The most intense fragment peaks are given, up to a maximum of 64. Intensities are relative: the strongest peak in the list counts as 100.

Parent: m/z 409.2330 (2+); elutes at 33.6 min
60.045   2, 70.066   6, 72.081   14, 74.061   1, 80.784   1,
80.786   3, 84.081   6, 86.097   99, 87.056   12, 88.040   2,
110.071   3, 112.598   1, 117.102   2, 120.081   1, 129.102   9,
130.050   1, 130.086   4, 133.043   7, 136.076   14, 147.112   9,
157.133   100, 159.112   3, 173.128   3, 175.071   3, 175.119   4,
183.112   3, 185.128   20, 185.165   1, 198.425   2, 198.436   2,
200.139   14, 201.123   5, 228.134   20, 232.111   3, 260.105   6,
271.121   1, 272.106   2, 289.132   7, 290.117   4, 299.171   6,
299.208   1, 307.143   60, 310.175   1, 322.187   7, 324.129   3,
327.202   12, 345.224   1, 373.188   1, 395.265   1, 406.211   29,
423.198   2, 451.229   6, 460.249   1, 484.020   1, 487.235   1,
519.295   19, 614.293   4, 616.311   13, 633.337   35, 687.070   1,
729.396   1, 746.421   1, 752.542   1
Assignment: ALNLVC[Carbamidomethyl]K 0.99
Error: -1.6 ppm | Explained intensity: 84% | Bonds covered: 6 of 6 | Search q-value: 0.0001 | Neutral mass: 816.451 Da | Stretches of unproven order: none
Peak assignments: 72.08 immonium V, 84.08 immonium K-NH3, 86.10 immonium L/I, 87.06 immonium N, 129.10 y1-H2O, 130.09 y1-NH3, 133.04 immonium C(cam), 147.11 y1, 157.13 a2, 185.13 b2, 200.14 int LN-CO, 228.13 int LN, 232.11 int VC[Carbamidomethyl]-CO, 260.11 int VC[Carbamidomethyl], 289.13 y2-H2O, 290.12 y2-NH3, 299.17 b3, 307.14 y2, 327.20 int NLV, 373.19 int LVC[Carbamidomethyl], 406.21 y3, 487.24 int NLVC[Carbamidomethyl], 519.30 y4, 616.31 y5-NH3, 633.34 y5, 729.40 y6-NH3, 746.42 y6

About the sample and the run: Sample organism: Schistosoma mansoni. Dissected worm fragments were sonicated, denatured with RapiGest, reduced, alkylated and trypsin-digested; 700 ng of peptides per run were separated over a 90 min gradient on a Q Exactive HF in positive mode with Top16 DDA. Conditions of this sample: material: esophageal fragment of adult worm; time: adult, 45 days after mouse infection. Enzyme: trypsin. Tandem mass spectra were obtained on Q Exactive HF.